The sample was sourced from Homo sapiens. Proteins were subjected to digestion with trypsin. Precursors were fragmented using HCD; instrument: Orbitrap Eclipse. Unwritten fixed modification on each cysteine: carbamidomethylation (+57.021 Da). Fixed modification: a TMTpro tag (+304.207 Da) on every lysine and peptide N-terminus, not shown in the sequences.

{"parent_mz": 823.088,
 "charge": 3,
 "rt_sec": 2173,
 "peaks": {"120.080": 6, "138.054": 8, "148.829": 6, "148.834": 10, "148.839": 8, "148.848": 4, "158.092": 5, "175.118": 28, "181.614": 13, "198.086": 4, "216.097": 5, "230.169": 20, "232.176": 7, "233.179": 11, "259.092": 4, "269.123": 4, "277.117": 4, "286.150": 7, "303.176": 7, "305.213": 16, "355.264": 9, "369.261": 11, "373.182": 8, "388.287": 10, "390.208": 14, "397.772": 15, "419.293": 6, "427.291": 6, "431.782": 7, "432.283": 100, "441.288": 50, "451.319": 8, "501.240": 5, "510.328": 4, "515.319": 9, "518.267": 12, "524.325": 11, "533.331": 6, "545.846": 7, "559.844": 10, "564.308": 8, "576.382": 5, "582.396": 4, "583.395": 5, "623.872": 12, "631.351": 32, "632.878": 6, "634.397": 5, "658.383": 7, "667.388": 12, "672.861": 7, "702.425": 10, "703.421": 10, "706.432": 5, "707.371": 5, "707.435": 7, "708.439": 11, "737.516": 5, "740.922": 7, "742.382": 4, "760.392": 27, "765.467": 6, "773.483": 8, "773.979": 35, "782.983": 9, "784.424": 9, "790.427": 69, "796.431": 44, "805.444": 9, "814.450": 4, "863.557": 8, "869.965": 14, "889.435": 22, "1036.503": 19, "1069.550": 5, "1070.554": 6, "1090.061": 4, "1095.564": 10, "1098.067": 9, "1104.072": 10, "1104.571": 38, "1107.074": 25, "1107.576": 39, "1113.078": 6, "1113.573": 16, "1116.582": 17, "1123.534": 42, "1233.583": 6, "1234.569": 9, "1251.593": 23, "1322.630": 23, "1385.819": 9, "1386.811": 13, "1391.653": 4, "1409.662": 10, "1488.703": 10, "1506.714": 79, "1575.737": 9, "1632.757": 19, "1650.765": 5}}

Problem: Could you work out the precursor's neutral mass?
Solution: 2466.242 Da, i.e. (m/z − 1.00728) × 3.

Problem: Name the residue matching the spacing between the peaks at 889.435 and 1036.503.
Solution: A difference of 147.068 is observed; it matches phenylalanine (F), residue mass 147.068.

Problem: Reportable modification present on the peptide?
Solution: Yes. Modification list: phosphorylation on S3.

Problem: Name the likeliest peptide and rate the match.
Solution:
#1 KGS(+79.97)PSAQSFEELQSQR 99%

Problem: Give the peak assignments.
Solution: 175.12 = y1, 303.18 = y2, 390.21 = y3, 518.27 = y4, 631.35 = y5, 760.39 = y6, 889.44 = y7, 1036.50 = y8, 1123.53 = y9, 1251.59 = y10, 1322.63 = y11, 1409.66 = y12, 1506.71 = y13, 737.52 = b1, 369.26 = b1++, 397.77 = b2++, 672.86 = b7++, 158.09 = y1-NH3, 286.15 = y2-NH3, 373.18 = y3-NH3, 501.24 = y4-NH3, 742.38 = y6-H2O, 1233.58 = y10-H2O, 1234.57 = y10-NH3, 1391.65 = y12-H2O, 1488.70 = y13-H2O, 1575.74 = y14-H3PO4, 1632.76 = y15-H3PO4, 863.56 = b3-H3PO4, 432.28 = b3-H3PO4++, 524.33 = b5-H3PO4++, 564.31 = b5-H2O++, 559.84 = b6-H3PO4++, 623.87 = b7-H3PO4++, 667.39 = b8-H3PO4++, 707.37 = b8-H2O++, 740.92 = b9-H3PO4++, 805.44 = b10-H3PO4++, 869.97 = b11-H3PO4++, 790.43 = parent-H3PO4+++, 198.09 = int QS-H2O, 216.10 = int QS, 259.09 = int EE, 277.12 = int FE, 120.08 = immonium F, 305.21 = tag ion